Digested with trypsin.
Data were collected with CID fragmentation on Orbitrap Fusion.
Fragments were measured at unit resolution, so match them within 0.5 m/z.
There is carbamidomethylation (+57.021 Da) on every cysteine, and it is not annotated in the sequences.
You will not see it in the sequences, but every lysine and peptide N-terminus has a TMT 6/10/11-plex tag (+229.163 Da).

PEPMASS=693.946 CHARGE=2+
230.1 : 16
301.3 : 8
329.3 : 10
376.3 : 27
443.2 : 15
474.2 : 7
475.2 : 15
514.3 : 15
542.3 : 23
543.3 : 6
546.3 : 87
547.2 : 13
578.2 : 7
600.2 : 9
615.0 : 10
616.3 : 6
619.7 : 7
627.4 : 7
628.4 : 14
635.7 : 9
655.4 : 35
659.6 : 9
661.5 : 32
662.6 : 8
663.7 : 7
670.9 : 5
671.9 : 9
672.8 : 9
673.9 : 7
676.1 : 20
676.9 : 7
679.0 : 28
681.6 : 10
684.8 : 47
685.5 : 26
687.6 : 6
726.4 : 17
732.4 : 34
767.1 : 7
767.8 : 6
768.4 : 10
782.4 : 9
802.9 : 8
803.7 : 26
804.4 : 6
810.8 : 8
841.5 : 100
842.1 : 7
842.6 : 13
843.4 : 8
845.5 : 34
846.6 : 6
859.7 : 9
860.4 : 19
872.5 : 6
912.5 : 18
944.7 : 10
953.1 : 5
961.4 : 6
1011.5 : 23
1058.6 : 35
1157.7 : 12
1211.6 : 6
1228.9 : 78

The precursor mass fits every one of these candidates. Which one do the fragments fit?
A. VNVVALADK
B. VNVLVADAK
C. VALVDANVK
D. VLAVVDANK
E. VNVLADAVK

E, VNVLADAVK.

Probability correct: 99%
Matched peaks: 301.3 -> a1, 329.3 -> b1, 376.3 -> y1, 443.2 -> b2, 475.2 -> y2, 514.3 -> a3, 542.3 -> b3, 543.3 -> b3+i, 546.3 -> y3, 547.2 -> y3+i, 627.4 -> a4, 655.4 -> b4, 661.5 -> y4, 662.6 -> y4+i, 684.8 -> prec-H2O²⁺, 726.4 -> b5, 732.4 -> y5, 841.5 -> b6, 845.5 -> y6, 846.6 -> y6+i, 912.5 -> b7, 944.7 -> y7, 1011.5 -> b8, 1058.6 -> y8